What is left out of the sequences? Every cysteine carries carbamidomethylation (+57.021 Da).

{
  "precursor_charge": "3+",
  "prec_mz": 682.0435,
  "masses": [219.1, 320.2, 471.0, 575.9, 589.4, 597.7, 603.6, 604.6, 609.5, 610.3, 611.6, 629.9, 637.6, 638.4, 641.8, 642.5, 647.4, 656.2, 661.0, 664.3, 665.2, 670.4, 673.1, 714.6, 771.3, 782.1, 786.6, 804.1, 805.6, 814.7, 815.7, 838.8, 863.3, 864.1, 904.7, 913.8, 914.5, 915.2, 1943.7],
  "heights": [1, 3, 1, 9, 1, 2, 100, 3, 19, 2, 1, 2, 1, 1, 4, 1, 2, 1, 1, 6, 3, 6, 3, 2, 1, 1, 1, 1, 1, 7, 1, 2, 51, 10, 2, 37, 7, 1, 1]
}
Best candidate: SMTPSLTSAVEHLLLIFGK
Confidence in the match: 90%
Mods: none | Elemental formula: C93H154N22O27S | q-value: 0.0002 | Residues whose order the peaks leave open: S1-M2, S5-T7, S8-K19
Ions assigned: 219.1 (b2); 320.2 (b3); 575.9 (y16^3 or y10-18^2); 603.6 (y17-18^3); 609.5 (y17^3); 664.3 (y12^2); 814.7 (y15^2); 863.3 (y16^2); 913.8 (y17^2)

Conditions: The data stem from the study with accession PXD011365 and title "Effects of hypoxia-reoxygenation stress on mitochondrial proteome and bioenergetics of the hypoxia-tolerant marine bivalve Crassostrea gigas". The origin of the sample is Magallana gigas. Peptides were generated by digestion with trypsin. The fragment scans are low resolution (about ±0.5 m/z).